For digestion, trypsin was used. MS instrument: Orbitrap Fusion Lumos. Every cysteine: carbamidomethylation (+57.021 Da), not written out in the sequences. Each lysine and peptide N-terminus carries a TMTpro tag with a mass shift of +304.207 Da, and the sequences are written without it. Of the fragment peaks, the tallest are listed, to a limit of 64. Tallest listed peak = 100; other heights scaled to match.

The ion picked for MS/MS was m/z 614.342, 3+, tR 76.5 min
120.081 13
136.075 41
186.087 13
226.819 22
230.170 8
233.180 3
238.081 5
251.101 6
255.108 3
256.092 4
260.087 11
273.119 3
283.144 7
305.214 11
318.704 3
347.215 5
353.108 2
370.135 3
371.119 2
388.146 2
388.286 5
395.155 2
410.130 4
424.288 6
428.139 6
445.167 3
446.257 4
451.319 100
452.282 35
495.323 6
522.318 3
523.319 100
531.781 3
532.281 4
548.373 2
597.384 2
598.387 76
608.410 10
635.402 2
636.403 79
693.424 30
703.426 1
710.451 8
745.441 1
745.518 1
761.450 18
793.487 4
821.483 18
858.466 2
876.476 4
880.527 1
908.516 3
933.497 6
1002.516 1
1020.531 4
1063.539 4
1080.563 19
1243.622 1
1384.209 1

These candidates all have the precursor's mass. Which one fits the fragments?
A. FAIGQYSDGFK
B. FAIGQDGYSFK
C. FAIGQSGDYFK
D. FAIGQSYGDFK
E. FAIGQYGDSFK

Option C. The matched b and y ions number 9 for A, 9 for B, 14 for C, 11 for D and 9 for E.

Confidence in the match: confident
Ion assignments:
451.32,y1
523.32,b2
636.40,b3
598.39,y2
136.08,Imm-Y
452.28,b1
693.42,b4
1080.56,b8
761.45,y3
821.48,b5
120.08,Imm-F
186.09,GQ internal
305.21,cleaved tag
260.09,SGD internal
608.41,a3
933.50,y5
424.29,a1
495.32,a2
876.48,y4
793.49,a5
1020.53,y6
1063.54,b8-17
255.11,GQS-18 internal
908.52,b6
273.12,GQS internal
388.15,QSGD internal
858.47,y4-18
1002.52,y6-18
1243.62,b9